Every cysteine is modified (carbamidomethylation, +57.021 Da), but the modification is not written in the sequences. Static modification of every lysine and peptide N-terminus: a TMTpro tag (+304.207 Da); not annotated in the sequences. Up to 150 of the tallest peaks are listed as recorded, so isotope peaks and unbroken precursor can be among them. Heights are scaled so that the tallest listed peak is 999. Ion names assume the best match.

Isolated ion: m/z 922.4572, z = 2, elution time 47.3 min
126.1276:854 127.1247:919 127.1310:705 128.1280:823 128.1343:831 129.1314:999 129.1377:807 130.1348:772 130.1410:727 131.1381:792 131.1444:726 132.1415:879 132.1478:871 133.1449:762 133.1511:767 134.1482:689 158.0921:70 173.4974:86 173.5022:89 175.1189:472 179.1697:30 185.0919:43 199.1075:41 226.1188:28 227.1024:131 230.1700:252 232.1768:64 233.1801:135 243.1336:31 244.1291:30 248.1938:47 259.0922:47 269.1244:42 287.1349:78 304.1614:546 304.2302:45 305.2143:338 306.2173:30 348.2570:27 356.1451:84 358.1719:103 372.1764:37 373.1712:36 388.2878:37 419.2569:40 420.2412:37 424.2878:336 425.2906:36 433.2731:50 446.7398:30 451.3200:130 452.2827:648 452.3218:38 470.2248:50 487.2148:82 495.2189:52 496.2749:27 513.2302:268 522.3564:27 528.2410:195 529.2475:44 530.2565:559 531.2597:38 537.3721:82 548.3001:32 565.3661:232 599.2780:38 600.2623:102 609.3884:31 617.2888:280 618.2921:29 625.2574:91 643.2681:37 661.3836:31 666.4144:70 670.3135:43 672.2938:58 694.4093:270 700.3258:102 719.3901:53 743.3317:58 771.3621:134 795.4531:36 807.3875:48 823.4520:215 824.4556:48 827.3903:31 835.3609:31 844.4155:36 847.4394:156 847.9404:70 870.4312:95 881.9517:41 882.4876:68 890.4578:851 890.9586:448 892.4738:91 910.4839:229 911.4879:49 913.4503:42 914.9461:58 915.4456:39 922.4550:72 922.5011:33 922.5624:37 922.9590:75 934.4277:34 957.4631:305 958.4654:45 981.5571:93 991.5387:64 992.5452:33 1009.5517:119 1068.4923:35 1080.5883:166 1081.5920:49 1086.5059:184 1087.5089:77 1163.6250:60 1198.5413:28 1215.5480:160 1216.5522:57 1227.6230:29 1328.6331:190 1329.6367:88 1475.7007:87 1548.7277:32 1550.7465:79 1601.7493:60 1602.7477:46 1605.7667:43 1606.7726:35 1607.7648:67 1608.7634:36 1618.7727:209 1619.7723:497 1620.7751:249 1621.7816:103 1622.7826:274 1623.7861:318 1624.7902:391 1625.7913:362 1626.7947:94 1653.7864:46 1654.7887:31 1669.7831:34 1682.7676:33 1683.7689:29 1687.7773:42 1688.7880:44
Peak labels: 175.1189 = y1 +R, 304.1614 = y2 +E, 530.2565 = y4 +PE, 617.2888 = y5 +S, 835.3609 = y7 +AM[+15.9949], 934.4277 = y8 +V, 452.2827 = b1 +F, 565.3661 = b2 +L, 694.4093 = b3 +E, 823.4520 = b4 +E, 910.4839 = b5 +S, 1009.5517 = b6 +V, 1080.5883 = b7 +A, 1227.6230 = b8 +M[+15.9949], 1669.7831 = b12, 158.0921 = y1-NH3, 287.1349 = y2-NH3, 513.2302 = y4-NH3, 599.2780 = y5-H2O, 600.2623 = y5-NH3, 700.3258 = y6-CH4SO, 771.3621 = y7-CH4SO, 870.4312 = y8-CH4SO, 957.4631 = y9-CH4SO, 1086.5059 = y10-CH4SO, 1215.5480 = y11-CH4SO, 1328.6331 = y12-CH4SO, 892.4738 = b5-H2O, 991.5387 = b6-H2O, 1163.6250 = b8-CH4SO, 424.2878 = a1, 537.3721 = a2, 666.4144 = a3, 795.4531 = a4, 882.4876 = a5, 981.5571 = a6, 890.4578 = precursor-CH4SO 2+, 913.4503 = precursor-H2O 2+, 922.4550 = precursor 2+, 356.1451 = int(PEE), 372.1764 = int(LEE), 305.2143 = tag ion, 126.1276 = tag reporter, 127.1247 = tag reporter, 127.1310 = tag reporter, 128.1280 = tag reporter, 128.1343 = tag reporter, 129.1314 = tag reporter, 129.1377 = tag reporter, 130.1348 = tag reporter, 130.1410 = tag reporter, 131.1381 = tag reporter, 131.1444 = tag reporter, 132.1415 = tag reporter, 132.1478 = tag reporter, 133.1449 = tag reporter, 133.1511 = tag reporter, 134.1482 = tag reporter, 306.2173 = tag ion isotope, 425.2906 = a1 isotope, 531.2597 = y4 isotope, 618.2921 = y5 isotope, 824.4556 = b4 isotope, 890.9586 = precursor-CH4SO 2+ isotope, 911.4879 = b5 isotope, 922.9590 = precursor 2+ isotope, 958.4654 = y9-CH4SO isotope, 992.5452 = b6-H2O isotope, 1081.5920 = b7 isotope, 1087.5089 = y10-CH4SO isotope, 1216.5522 = y11-CH4SO isotope, 1329.6367 = y12-CH4SO isotope
Best match: FLEESVAM[+15.9949]SPEER
Confidence in the match: secure, 99%
Mods: oxidation on M8
Formula: C73[13C]7H127N17[15N]2O28S
Error: +0.2 ppm
Cleavages seen: 11 of 12
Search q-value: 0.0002
Protein: Ubiquitin carboxyl-terminal hydrolase isozyme L3 (Uchl3, Q91Y78)
Location: 122-134
Taxon: Rattus norvegicus
Measured neutral mass: 1842.900 Da
Stretches of unproven order: P10-E11

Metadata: The biological source of the sample is Rattus norvegicus. Whole brain lysed in urea, Lys-C and trypsin digestion, 11-plex or 16-plex TMT labelling, offline basic reversed-phase fractionation, acidic LC-MS/MS on Orbitrap Fusion. Sample details: material: whole brain. The proteins underwent trypsin digestion. The measurements used Orbitrap Fusion as the mass spectrometer and HCD for fragmentation.